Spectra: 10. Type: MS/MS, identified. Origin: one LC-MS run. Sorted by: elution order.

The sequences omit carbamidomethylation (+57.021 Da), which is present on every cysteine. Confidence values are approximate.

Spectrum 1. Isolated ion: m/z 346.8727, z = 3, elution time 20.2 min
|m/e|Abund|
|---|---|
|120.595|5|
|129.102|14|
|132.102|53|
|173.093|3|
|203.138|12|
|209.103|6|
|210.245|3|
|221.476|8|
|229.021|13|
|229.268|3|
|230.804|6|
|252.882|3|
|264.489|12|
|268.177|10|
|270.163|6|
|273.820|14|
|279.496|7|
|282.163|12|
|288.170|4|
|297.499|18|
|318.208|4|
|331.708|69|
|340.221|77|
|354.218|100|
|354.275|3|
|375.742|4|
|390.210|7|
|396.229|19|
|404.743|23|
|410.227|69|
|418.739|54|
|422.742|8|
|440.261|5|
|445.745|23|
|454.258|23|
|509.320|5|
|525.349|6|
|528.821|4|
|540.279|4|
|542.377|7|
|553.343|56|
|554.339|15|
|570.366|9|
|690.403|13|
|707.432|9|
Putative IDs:
  KRITAHEAL, 99%
Explained peaks: 132.102 [y1], 173.093 [int(TA)], 203.138 [y2], 209.103 [int(AH)], 268.177 [b2-NH3], 354.218 [b6 2+], 410.227 [b7-NH3 2+], 418.739 [b7 2+], 445.745 [b8-NH3 2+], 454.258 [b8 2+], 540.279 [y5], 542.377 [a5], 553.343 [b5-NH3], 570.366 [b5], 690.403 [b6-NH3], 707.432 [b6]

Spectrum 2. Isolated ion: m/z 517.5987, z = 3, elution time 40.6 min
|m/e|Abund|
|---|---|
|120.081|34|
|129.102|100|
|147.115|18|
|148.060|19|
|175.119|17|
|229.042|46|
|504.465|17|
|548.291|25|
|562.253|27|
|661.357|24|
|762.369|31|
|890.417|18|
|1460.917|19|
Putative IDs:
  KQQYLQSIEERE, 90%
Explained peaks: 120.081 [b2-H2O 2+], 148.060 [y1], 548.291 [b4], 562.253 [y4], 661.357 [b5], 762.369 [y6], 890.417 [y7]

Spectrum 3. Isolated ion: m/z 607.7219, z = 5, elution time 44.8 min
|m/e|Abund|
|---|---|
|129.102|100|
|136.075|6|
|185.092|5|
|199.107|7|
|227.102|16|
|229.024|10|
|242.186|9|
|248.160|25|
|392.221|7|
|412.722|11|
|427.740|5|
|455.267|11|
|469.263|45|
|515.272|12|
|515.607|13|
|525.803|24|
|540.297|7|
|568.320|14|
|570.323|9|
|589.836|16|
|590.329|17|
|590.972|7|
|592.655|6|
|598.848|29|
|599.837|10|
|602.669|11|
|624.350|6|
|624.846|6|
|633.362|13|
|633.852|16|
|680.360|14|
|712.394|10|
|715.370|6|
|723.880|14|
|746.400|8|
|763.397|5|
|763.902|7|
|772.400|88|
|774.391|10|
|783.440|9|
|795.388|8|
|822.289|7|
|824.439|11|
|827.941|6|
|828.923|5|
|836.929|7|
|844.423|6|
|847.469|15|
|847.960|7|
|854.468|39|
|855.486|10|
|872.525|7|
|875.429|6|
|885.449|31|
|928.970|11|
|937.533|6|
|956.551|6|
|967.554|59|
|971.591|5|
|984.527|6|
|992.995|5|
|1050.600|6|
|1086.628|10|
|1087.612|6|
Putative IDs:
  KPRPSSGNLLQSPEPSYGPARPRQQSLS, 90%
Explained peaks: 136.075 [imm Y], 412.722 [b8 2+], 469.263 [b9 2+], 515.272 [y14 3+], 515.607 [y14 3+ isotope], 525.803 [b10 2+], 570.323 [y10 2+], 589.836 [b11 2+], 624.350 [b12-H2O 2+], 624.846 [b12-NH3 2+], 633.362 [b12 2+], 680.360 [y12 2+], 715.370 [y13-NH3 2+], 723.880 [y13 2+], 746.400 [b14 2+], 763.397 [y14-H2O 2+], 763.902 [y14-NH3 2+], 772.400 [y14 2+], 824.439 [b8], 836.929 [y15 2+], 885.449 [y16 2+], 928.970 [y17 2+], 937.533 [b9], 992.995 [y18 2+], 1050.600 [b10]

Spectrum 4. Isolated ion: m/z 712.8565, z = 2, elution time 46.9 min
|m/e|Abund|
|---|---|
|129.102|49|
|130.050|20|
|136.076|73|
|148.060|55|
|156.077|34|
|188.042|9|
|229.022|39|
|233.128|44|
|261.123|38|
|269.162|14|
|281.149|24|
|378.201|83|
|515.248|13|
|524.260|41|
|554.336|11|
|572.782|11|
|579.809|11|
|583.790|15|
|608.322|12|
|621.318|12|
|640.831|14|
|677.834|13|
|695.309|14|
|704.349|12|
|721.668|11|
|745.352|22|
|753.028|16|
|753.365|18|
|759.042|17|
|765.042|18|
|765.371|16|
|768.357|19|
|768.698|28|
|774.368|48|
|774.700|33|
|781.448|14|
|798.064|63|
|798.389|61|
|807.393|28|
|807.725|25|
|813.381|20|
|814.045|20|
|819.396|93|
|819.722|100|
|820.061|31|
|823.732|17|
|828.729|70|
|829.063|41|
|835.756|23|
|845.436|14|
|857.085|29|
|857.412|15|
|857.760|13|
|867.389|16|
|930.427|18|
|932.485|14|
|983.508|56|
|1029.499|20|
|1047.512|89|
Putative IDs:
  KKM[Oxidation]DVGGLSDPYV, 90%
Explained peaks: 136.076 [imm Y], 281.149 [y2], 378.201 [y3], 524.260 [b10 2+], 572.782 [b11 2+], 704.349 [p-NH3 2+], 807.393 [y8], 932.485 [b9], 983.508 [b10-CH4SO], 1029.499 [b10-H2O], 1047.512 [b10]

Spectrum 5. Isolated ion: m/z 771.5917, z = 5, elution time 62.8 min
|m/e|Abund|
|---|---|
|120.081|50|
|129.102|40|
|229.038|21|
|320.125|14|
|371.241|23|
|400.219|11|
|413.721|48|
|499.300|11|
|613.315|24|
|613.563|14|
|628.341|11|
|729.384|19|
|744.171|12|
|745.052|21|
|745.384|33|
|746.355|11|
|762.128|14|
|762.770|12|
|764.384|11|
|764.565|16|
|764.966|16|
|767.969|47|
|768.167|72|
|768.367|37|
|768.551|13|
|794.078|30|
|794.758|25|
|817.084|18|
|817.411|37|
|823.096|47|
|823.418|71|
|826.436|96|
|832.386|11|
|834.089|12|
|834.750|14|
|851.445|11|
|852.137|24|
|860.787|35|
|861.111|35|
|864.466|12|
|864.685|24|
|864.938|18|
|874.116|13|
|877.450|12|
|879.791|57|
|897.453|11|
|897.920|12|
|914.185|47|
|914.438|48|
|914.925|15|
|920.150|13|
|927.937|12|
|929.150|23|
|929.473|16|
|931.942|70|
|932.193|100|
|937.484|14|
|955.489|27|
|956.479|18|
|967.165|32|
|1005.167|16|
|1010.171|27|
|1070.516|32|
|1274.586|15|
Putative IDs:
  KGVDPNSRNSSRVLRPPGGGSNFSLGFDEPTEQPVR, 90%
Explained peaks: 120.081 [imm F], 320.125 [int(GFD)], 371.241 [y3], 400.219 [b4], 413.721 [y7 2+], 499.300 [y4], 628.341 [y5], 729.384 [y6], 745.052 [b22 3+], 745.384 [b22 3+ isotope], 794.078 [b23 3+], 823.096 [b24 3+], 826.436 [y7], 860.787 [b25 3+], 879.791 [b26 3+], 931.942 [y17-NH3 2+], 937.484 [y8-H2O], 955.489 [y8], 967.165 [b28 3+], 1010.171 [b29 3+], 1070.516 [y9], 1274.586 [y11]

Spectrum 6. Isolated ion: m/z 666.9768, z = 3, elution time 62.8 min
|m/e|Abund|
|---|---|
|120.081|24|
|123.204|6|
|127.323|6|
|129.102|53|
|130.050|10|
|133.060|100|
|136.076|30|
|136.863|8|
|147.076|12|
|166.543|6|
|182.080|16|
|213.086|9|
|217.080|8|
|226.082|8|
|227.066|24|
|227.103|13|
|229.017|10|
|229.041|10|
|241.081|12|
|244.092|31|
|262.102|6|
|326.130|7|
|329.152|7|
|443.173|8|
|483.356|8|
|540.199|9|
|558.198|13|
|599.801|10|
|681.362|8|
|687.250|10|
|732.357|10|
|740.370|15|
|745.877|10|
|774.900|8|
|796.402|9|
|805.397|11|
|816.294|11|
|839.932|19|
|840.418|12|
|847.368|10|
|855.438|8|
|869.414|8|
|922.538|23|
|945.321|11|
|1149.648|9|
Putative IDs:
  KIKIYEFPETDDEEEN, 90%
Explained peaks: 120.081 [imm F], 133.060 [y1], 136.076 [imm Y], 244.092 [y2-H2O], 262.102 [y2], 443.173 [int(PETD)], 483.356 [b4], 740.370 [b12 2+], 869.414 [b14 2+], 922.538 [b7]

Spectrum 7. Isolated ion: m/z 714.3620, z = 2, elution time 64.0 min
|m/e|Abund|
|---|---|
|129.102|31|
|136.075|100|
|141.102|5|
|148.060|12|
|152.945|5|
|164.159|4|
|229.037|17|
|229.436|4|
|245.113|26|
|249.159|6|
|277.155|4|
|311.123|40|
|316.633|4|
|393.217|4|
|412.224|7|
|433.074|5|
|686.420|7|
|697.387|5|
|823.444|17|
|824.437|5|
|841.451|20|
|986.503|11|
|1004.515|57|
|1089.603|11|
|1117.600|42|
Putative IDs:
  KGVNIGGAGSYIYE, 90%
Explained peaks: 136.075 [imm Y], 148.060 [y1], 249.159 [int(YI-CO)], 277.155 [int(YI)], 311.123 [y2], 412.224 [b10-H2O 2+], 823.444 [b10-H2O], 841.451 [b10], 986.503 [b11-H2O], 1004.515 [b11], 1089.603 [a12], 1117.600 [b12]

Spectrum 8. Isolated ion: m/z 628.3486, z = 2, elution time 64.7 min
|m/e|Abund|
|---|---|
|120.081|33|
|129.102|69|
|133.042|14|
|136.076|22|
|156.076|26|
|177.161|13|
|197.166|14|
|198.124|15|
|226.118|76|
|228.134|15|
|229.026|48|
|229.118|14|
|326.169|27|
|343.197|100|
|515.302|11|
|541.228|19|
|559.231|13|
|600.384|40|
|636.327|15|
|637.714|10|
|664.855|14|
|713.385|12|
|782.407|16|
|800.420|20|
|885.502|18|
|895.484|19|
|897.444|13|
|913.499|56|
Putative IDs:
  KILEDNSIPQV, 90%
Explained peaks: 228.134 [y2-H2O], 229.118 [y2-NH3], 326.169 [y3-NH3], 343.197 [y3], 713.385 [b6], 782.407 [b7-H2O], 800.420 [b7], 885.502 [a8], 895.484 [b8-H2O], 913.499 [b8]

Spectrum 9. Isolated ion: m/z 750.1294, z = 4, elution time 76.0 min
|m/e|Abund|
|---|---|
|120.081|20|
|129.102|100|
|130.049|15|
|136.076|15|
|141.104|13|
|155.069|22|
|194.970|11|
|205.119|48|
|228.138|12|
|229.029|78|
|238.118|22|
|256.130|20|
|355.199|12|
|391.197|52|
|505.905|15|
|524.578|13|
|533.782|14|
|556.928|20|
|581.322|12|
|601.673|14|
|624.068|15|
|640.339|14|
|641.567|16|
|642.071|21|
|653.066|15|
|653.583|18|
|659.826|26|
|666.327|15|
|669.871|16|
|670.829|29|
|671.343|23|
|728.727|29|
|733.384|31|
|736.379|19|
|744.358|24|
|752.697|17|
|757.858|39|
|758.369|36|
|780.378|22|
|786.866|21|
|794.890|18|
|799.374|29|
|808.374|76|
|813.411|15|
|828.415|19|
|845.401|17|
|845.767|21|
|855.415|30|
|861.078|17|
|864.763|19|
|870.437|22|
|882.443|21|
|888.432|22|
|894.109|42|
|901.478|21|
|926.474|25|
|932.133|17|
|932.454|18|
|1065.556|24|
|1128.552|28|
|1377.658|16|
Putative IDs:
  KFDPYEHEALFHTPVEGKEPGTVALVS, 90%
Explained peaks: 120.081 [imm F], 136.076 [imm Y], 205.119 [y2], 238.118 [int(PGT-H2O)], 256.130 [int(PGT)], 355.199 [int(KEP)], 391.197 [b3], 757.858 [b12 2+], 799.374 [b13-H2O 2+], 808.374 [b13 2+], 870.437 [b23 3+], 894.109 [b24 3+], 1377.658 [b11]

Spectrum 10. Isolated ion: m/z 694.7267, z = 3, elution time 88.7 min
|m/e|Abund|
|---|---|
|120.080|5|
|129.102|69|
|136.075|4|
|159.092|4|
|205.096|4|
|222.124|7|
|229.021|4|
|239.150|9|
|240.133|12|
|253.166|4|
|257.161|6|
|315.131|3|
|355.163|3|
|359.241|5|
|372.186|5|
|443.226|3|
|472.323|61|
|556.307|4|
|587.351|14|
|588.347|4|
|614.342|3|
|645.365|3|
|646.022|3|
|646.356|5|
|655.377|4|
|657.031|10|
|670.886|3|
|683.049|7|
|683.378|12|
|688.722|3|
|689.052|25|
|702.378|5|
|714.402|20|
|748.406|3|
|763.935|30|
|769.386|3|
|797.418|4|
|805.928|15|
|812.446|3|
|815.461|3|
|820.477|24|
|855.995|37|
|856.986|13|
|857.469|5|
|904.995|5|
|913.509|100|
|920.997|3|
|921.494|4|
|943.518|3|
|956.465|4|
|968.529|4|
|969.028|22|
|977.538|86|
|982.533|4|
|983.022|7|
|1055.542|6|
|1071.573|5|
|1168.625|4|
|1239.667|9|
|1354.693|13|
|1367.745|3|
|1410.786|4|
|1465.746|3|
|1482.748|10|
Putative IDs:
  KQDALVSLRQQLDDLRAL, 99%
Explained peaks: 120.080 [b2-H2O 2+], 239.150 [b2-H2O], 240.133 [b2-NH3], 257.161 [b2], 315.131 [int(QDA)], 355.163 [b3-NH3], 359.241 [y3], 372.186 [b3], 443.226 [b4], 472.323 [y4], 556.307 [b5], 587.351 [y5], 614.342 [y10 2+], 655.377 [b6], 670.886 [y11 2+], 688.722 [p-H2O 3+], 689.052 [p-NH3 3+], 702.378 [y6], 714.402 [y12 2+], 763.935 [y13 2+], 797.418 [b14-NH3 2+], 805.928 [b14 2+], 815.461 [y7], 820.477 [y14 2+], 855.995 [y15 2+], 904.995 [y16-NH3 2+], 913.509 [y16 2+], 943.518 [y8], 968.529 [y17-H2O 2+], 969.028 [y17-NH3 2+], 977.538 [y17 2+], 1071.573 [y9]

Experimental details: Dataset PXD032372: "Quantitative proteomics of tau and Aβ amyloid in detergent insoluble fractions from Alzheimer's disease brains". Sample organism: Homo sapiens. Sarkosyl-insoluble pellets from frontal cortex of Alzheimer's disease brains were analysed by quantitative proteomics to measure amyloid-beta and tau peptides and their modifications. All runs are from AD brains; there is no control group. Conditions of this sample: material: frontal cortex; clinical group: Alzheimer's disease. Protein cleavage by Lys-N. Instrument: Orbitrap Eclipse (fragmentation by HCD).